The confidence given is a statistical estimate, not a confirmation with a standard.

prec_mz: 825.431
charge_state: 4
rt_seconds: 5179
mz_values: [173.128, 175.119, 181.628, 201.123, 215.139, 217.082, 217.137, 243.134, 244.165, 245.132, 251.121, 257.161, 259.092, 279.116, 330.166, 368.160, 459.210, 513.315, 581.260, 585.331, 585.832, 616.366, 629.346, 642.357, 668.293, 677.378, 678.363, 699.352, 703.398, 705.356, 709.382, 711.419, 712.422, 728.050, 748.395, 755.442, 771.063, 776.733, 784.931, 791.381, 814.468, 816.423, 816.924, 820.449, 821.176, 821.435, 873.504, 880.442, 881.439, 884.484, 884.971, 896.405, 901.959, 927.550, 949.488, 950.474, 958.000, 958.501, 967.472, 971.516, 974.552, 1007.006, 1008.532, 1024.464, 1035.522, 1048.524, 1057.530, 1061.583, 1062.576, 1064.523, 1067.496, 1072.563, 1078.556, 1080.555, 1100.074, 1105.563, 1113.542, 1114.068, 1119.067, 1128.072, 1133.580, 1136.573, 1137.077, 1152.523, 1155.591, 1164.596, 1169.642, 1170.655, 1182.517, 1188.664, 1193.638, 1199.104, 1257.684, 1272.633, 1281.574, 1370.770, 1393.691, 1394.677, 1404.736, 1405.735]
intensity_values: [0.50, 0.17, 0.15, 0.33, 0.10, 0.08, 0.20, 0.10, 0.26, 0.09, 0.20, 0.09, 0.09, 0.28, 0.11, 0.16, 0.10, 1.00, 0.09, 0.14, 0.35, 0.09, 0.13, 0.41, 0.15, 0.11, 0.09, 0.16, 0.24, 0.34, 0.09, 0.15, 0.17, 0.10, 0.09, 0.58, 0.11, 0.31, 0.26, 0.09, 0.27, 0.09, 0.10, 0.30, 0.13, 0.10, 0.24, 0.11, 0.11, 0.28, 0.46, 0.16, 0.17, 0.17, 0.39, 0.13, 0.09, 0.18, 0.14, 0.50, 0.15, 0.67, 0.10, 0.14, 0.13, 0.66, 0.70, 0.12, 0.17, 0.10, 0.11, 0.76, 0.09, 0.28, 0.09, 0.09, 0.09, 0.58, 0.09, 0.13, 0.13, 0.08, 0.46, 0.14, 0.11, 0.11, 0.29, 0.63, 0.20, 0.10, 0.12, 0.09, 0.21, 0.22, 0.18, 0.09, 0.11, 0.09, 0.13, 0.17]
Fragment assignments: y1 +R 175.12 | y4 +PQL 513.32 | y4++ 257.16 | y5 +E 642.36 | y6 +L 755.44 | y7 +E 884.48 | y8 +S 971.52 | y9 +T 1072.56 | b14++ 784.93 | b15++ +A 820.45 | b16++ +E 884.97 | b17++ +E 949.49 | b18++ +D 1007.01 | b19++ +T 1057.53 | b19+++ 705.36 | b20++ +L 1114.07 | b21++ +T 1164.60 | b21+++ 776.73 | b23++ +SE 1272.63 | b25++ +LE 1393.69 | b19-H2O++ 1048.52 | b20-NH3++ 1105.56 | b21-H2O++ 1155.59 | b22-H2O++ 1199.10 | precursor-NH3++++ 821.18 | int LS-CO 173.13 | int LS 201.12 | int TL 215.14 | int DT 217.08 | int EL 243.13 | int EE 259.09 | int DTL 330.17 | int EDTL 459.21 | precursor-NH3++++ iso1 821.44
Matches: {"LRDEAVVRPGFLSQAEEDTLTSELEPQLR": "confident, 99%"}
Elemental formula: C142H232N40O50
Share of listed intensity explained: 51%
Bond coverage: 13 of 28
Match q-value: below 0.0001
Source protein: Alpha-ketoglutarate-dependent dioxygenase alkB homolog 7, mitochondrial (Alkbh7, A0A3L7HKR6)
Residues: 29-57
Precursor neutral mass: 3297.695 Da
Order not shown by the fragments: L1-Q14, P26-L28

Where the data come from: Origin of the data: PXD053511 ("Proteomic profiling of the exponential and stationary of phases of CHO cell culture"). Taxon: Cricetulus griseus. Sample conditions: strain: CHO-K1GS (non-antibody producing); material: cell pellet; medium: CD FortiCHO with 4 mM L-glutamine; treatment: cycloheximide before harvest; dose: 100 µg/ml for 5 min; time: 96 h (exponential phase). Cleavage enzyme: trypsin. MS2 spectra: HCD, acquired on Orbitrap Eclipse.